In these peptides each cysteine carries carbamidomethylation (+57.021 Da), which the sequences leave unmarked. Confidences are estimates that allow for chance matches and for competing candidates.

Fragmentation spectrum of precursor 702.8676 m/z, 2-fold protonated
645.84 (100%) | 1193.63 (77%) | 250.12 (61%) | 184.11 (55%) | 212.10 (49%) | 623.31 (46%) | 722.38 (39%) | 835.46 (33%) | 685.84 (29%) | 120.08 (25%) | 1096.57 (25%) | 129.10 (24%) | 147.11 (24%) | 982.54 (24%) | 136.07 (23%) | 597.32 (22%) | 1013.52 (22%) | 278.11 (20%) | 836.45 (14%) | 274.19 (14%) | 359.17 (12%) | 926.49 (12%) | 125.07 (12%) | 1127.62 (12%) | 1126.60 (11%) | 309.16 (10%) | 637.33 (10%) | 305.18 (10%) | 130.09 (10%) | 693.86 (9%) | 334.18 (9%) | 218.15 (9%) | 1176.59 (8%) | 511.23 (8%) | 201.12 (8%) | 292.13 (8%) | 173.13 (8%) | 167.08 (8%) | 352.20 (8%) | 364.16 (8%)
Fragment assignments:
120.08: immonium F
129.10: y1-H2O+
130.09: y1-NH3+
147.11: y1+
184.11: a2+
201.12: y2-NH3+
212.10: b2+
218.15: y2+
292.13: b3-NH3+
305.18: y3+
309.16: b3+
359.17: internal-PNF
597.32: y11++
623.31: y6+
637.33: y12-NH3++
645.84: y12++
693.86: prec-H2O++
722.38: y7+
835.46: y8+
982.54: y9+
1096.57: y10+
1176.59: y11-NH3+
1193.63: y11+
Likeliest peptide: NPPNFLVGNFSAK, confident
Elemental formula: C65H97N17O18 | Matched intensity: 70% | Protein: NADPH-dependent diflavin oxidoreductase 1 (fre-1, M1ZMI3) | Position in protein: 289-301 | Organism: Caenorhabditis elegans | Observed mass: 1403.721 Da | Residues whose order the peaks leave open: G8-F10

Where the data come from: The sample comes from Caenorhabditis elegans. Sample details: material: embryos; treatment: heat stress (26 °C); extract: GFP-Trap immunoprecipitation. Digest: trypsin. Spectra were acquired by HCD fragmentation; the instrument was Orbitrap Exploris 480.